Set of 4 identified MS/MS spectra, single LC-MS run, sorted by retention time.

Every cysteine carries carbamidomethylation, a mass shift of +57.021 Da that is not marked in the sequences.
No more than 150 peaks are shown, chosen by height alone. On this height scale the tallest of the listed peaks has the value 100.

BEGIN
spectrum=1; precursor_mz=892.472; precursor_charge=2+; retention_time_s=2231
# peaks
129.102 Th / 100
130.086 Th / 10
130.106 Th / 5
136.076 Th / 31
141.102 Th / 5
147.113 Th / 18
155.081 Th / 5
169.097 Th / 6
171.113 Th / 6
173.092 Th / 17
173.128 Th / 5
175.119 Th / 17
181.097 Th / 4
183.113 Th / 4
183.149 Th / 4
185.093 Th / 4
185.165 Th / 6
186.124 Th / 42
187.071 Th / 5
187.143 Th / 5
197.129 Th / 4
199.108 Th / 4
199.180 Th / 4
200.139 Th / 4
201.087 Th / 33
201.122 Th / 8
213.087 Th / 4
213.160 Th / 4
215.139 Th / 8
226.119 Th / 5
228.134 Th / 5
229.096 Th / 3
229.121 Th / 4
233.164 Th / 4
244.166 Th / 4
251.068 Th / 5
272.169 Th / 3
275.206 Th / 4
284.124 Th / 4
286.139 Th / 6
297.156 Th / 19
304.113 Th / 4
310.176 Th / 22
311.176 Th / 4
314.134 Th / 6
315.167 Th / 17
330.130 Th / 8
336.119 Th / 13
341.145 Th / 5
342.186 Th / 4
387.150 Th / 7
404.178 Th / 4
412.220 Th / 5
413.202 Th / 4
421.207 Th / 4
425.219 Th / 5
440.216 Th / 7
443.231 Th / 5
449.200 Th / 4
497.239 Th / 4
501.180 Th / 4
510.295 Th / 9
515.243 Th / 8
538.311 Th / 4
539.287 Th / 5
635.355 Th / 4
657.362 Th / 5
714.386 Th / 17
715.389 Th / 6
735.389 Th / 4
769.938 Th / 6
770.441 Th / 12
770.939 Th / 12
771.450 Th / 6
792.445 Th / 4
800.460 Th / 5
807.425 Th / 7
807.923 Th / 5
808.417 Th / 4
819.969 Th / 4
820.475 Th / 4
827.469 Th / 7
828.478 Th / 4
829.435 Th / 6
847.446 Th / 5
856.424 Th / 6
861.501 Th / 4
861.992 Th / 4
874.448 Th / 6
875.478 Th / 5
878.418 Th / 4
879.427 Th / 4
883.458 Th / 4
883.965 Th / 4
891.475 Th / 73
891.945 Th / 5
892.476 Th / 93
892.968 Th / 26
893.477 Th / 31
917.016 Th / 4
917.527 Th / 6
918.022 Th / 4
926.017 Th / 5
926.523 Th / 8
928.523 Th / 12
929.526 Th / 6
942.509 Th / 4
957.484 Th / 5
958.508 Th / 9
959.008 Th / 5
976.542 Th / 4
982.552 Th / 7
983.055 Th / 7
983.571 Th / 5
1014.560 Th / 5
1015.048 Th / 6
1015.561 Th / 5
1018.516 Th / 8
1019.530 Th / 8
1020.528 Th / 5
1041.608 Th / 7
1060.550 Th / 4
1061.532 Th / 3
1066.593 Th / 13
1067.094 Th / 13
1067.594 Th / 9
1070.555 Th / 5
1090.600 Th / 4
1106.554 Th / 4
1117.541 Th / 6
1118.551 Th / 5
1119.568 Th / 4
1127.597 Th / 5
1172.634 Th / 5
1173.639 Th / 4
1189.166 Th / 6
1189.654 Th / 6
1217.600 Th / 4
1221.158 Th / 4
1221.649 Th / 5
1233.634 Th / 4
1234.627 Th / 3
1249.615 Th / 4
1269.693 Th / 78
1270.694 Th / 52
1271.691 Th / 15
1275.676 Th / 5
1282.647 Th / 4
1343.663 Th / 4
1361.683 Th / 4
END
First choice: AEEGKPMLTIGFSIYK
Match confidence: 0.99
Modified residues: none; Molecular formula: C82H130N18O24S; Theoretical neutral mass: 1782.9226 Da; Order not fixed by the main ion series: A1-E2
Ions assigned: 129.102 is y1-H2O, 892.476 is prec 2+, 1269.693 is y11, 1270.694 is y11 M+1, 201.087 is b2, 136.076 is imm Y, 310.176 is y2, 297.156 is internal EGK-H2O, 147.113 is y1, 315.167 is internal EGK, 714.386 is y6, 173.092 is a2, 1271.691 is y11 M+2, 928.523 is y8, 130.086 is y1-NH3, 510.295 is y4, 330.130 is b3, 515.243 is b5, 1041.608 is y9, 827.469 is y7, 387.150 is b4, 929.526 is y8 M+1, 856.424 is b8, 715.389 is y6 M+1, 657.362 is y5, 957.484 is b9, 1127.597 is b11, 130.106 is y1-H2O M+1, 1172.634 is y10, 443.231 is internal PMLT, 1070.555 is b10, 412.220 is internal EGKP, 342.186 is internal PML, 635.355 is y11 2+, 1361.683 is b13, 883.458 is prec-H2O 2+, 1343.663 is b13-H2O, 792.445 is y14 2+, 883.965 is prec-H2O 2+ M+1, 1173.639 is y10 M+1, 828.478 is y7 M+1, 497.239 is b5-H2O

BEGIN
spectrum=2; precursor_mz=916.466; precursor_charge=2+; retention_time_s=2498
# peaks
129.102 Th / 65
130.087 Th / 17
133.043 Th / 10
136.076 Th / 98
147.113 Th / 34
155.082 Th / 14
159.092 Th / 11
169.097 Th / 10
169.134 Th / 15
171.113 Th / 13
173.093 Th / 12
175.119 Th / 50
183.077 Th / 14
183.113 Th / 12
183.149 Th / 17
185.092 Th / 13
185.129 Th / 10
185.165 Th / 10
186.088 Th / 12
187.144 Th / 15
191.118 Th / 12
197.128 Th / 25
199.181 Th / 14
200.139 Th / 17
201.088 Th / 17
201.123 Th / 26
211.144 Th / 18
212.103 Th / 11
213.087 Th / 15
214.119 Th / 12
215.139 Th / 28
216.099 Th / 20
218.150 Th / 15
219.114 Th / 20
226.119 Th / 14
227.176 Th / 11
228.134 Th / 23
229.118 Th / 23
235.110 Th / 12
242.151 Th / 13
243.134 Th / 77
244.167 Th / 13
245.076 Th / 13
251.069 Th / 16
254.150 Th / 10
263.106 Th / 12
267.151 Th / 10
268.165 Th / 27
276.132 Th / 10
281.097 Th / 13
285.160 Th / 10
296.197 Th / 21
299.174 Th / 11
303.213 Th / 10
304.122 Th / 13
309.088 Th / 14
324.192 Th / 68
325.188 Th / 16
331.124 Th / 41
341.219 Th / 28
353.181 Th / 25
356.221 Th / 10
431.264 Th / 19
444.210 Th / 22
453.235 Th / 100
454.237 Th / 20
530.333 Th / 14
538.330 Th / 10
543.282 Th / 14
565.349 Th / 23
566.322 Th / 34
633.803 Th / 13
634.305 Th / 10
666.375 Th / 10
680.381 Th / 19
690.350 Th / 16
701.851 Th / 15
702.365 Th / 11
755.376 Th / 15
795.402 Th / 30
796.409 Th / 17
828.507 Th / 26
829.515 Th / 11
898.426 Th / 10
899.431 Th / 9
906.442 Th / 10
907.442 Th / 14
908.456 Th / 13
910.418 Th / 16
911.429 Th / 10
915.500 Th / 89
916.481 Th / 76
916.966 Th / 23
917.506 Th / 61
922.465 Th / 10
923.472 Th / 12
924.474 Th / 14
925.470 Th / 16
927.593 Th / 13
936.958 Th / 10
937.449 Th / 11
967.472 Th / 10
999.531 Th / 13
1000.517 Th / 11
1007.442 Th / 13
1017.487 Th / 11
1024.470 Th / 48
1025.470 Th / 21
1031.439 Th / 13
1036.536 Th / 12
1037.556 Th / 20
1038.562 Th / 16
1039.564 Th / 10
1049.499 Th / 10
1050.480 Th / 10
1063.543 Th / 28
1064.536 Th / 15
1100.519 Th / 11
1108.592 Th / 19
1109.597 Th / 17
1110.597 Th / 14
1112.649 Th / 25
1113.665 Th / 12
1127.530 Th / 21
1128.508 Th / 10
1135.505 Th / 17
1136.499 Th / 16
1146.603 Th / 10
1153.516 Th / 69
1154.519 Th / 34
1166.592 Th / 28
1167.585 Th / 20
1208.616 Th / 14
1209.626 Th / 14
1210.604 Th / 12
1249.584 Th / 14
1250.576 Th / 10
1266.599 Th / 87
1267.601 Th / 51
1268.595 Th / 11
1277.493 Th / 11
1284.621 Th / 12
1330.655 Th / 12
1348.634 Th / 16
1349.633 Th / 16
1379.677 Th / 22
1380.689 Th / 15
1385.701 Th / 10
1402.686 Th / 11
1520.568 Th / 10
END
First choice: (-17.03)-QVIEILENDDDYVKR
Match confidence: 0.90
Modified residues: cyclisation to pyroglutamate on the N-terminus; Molecular formula: C80H126N20O29; Theoretical neutral mass: 1830.9000 Da; Order not fixed by the main ion series: Q1-I3, Y12-V13
Ions assigned: 453.235 is b4, 136.076 is imm Y, 1266.599 is y10, 1153.516 is y9, 324.192 is b3, 1267.601 is y10 M+1, 175.119 is y1, 1024.470 is y8, 1154.519 is y9 M+1, 566.322 is b5, 795.402 is y6, 565.349 is y4, 1379.677 is y11, 296.197 is a3, 1025.470 is y8 M+1, 454.237 is b4 M+1, 680.381 is y5, 796.409 is y6 M+1, 1135.505 is b10-NH3, 910.418 is y7, 690.350 is y11 2+, 1136.499 is b10-NH3 M+1, 1380.689 is y11 M+1, 1249.584 is y10-NH3, 1007.442 is y8-NH3, 633.803 is y10 2+, 183.113 is a2, 1268.595 is y10 M+2, 356.221 is internal IEI, 303.213 is y2, 634.305 is y10 2+ M+1

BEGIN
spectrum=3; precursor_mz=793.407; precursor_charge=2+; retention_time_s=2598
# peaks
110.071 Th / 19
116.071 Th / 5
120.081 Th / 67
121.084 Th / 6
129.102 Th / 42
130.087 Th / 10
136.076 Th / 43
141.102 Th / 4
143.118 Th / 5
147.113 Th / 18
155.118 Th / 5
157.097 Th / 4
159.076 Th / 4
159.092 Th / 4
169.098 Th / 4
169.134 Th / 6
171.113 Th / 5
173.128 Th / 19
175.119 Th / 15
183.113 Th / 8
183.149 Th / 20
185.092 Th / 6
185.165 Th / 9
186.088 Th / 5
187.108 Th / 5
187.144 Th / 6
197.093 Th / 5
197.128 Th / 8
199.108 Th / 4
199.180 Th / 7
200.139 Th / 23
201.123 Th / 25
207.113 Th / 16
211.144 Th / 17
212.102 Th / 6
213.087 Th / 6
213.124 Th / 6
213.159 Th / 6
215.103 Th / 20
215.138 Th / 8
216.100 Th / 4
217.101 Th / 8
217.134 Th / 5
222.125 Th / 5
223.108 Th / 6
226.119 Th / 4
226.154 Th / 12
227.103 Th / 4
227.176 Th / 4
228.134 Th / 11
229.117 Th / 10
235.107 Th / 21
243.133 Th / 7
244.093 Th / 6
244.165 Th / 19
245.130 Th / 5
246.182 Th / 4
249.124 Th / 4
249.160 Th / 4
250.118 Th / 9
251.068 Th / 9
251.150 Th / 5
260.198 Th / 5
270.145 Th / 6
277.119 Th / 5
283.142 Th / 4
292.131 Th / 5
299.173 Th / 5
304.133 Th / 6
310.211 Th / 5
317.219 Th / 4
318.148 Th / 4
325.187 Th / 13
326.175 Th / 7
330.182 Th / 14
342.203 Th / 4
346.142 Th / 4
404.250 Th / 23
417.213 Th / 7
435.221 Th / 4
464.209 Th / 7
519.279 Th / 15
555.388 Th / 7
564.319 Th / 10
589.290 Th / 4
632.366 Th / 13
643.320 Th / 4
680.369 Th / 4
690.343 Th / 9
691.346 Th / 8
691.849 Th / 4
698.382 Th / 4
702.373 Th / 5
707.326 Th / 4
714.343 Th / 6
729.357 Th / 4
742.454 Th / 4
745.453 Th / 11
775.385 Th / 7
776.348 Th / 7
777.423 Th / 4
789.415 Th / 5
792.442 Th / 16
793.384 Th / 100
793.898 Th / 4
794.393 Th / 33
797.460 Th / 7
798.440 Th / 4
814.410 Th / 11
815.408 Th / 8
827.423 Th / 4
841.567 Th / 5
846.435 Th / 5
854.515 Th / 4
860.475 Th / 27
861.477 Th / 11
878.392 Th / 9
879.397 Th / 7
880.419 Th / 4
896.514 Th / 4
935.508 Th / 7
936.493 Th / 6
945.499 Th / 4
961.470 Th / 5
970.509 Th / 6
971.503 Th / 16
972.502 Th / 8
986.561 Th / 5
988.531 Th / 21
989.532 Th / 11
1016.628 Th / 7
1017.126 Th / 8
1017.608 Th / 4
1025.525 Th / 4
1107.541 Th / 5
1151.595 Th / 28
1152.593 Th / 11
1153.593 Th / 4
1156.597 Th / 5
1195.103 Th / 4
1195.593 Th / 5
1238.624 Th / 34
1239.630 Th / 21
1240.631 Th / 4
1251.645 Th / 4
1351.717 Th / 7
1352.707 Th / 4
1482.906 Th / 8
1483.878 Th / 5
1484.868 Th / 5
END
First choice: FSLSYQDLLDSGLK
Match confidence: 0.99
Modified residues: none; Molecular formula: C72H112N16O24; Theoretical neutral mass: 1584.8035 Da; Order not fixed by the main ion series: F1-S2
Ions assigned: 120.081 is imm F, 136.076 is imm Y, 129.102 is y1-H2O, 1238.624 is y11, 1151.595 is y10, 860.475 is y8, 404.250 is y4, 1239.630 is y11 M+1, 235.107 is b2, 988.531 is y9, 147.113 is y1, 971.503 is y9-NH3, 207.113 is a2, 519.279 is y5, 330.182 is b3-H2O, 632.366 is y6, 745.453 is y7, 1152.593 is y10 M+1, 861.477 is y8 M+1, 989.532 is y9 M+1, 130.087 is y1-NH3, 217.101 is b2-H2O, 972.502 is y9-NH3 M+1, 417.213 is b4-H2O, 1351.717 is y12, 970.509 is y9-H2O, 121.084 is imm F M+1, 260.198 is y2, 435.221 is b4, 1240.631 is y11 M+2, 342.203 is internal DLL, 1153.593 is y10 M+2, 317.219 is y3

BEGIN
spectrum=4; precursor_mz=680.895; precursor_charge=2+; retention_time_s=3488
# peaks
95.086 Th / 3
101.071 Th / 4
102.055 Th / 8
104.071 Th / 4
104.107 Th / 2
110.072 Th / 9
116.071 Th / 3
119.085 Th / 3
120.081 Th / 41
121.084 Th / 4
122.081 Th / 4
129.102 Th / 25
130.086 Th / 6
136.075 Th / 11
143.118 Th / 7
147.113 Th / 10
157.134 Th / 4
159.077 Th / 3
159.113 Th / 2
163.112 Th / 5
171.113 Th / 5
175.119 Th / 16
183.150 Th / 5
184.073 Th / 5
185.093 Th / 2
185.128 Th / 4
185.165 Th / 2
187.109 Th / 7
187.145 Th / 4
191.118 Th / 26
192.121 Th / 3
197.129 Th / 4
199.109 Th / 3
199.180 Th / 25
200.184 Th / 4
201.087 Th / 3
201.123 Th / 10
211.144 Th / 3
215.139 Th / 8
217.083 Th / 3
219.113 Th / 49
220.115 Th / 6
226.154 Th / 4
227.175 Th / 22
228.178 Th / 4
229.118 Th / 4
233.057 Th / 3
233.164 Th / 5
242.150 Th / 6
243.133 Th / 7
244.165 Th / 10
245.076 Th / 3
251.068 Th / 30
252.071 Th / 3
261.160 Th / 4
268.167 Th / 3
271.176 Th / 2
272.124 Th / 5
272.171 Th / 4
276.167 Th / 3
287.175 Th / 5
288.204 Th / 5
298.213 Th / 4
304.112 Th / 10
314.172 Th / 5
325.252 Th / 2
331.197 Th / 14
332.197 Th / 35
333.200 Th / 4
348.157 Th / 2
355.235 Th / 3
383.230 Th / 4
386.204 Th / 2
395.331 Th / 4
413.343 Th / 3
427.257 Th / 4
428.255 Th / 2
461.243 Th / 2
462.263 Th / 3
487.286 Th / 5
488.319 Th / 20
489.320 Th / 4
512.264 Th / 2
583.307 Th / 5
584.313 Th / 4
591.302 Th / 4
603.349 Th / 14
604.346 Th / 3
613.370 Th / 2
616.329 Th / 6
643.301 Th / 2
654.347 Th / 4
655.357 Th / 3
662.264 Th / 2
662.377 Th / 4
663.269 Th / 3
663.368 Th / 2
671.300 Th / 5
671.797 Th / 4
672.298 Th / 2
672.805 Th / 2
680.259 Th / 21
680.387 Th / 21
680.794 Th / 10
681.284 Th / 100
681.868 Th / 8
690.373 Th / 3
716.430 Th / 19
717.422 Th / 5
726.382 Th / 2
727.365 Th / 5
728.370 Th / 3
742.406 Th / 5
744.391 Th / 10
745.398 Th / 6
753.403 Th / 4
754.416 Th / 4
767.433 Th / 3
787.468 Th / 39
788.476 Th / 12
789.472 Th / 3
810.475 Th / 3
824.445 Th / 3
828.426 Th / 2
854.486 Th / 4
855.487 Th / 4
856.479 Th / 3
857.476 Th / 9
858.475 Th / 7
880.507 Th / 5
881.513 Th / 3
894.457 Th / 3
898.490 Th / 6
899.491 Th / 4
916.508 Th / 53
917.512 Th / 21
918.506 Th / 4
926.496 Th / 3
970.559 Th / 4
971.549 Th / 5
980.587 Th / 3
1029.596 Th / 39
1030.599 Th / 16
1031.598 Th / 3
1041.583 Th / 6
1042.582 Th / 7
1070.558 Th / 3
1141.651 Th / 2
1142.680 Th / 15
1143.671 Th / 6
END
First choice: AFLLEAIDSILR
Match confidence: 0.99
Modified residues: none; Molecular formula: C63H105N15O18; Theoretical neutral mass: 1359.7762 Da; Order not fixed by the main ion series: A1-F2, S9-I10
Ions assigned: 916.508 is y8, 219.113 is b2, 120.081 is imm F, 787.468 is y7, 1029.596 is y9, 332.197 is b3, 191.118 is a2, 199.180 is internal LL-CO, 227.175 is internal LL, 917.512 is y8 M+1, 488.319 is y4, 716.430 is y6, 1030.599 is y9 M+1, 175.119 is y1, 1142.680 is y10, 603.349 is y5, 788.476 is y7 M+1, 201.123 is internal SI, 215.139 is internal LE-CO, 102.055 is imm E, 243.133 is internal LE, 220.115 is b2 M+1, 314.172 is internal LEA, 288.204 is y2, 233.164 is internal FL-CO, 333.200 is b3 M+1, 157.134 is internal AI-CO, 261.160 is internal FL, 489.320 is y4 M+1, 185.128 is internal AI, 427.257 is internal LLEA, 228.178 is internal LL M+1, 229.118 is internal ID, 121.084 is imm F M+1, 200.184 is internal LL-CO M+1, 201.087 is internal EA, 192.121 is a2 M+1, 1031.598 is y9 M+2, 271.176 is y2-NH3

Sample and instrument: The biological source of the sample is Pocillopora acuta. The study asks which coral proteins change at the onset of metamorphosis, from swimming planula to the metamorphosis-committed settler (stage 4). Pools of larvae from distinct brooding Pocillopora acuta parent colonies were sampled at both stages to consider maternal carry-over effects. Pools of 10 larvae extracted with TFA and neutralised with Tris, reduced (TCEP), alkylated (chloroacetamide), trypsin-digested and C18-desalted. NanoLC on CSH C18 with a 45 min gradient, Q Exactive HF, positive ESI, Top20 DDA. Protein digestion was performed with trypsin. Which instrument and fragmentation? Q Exactive HF and HCD.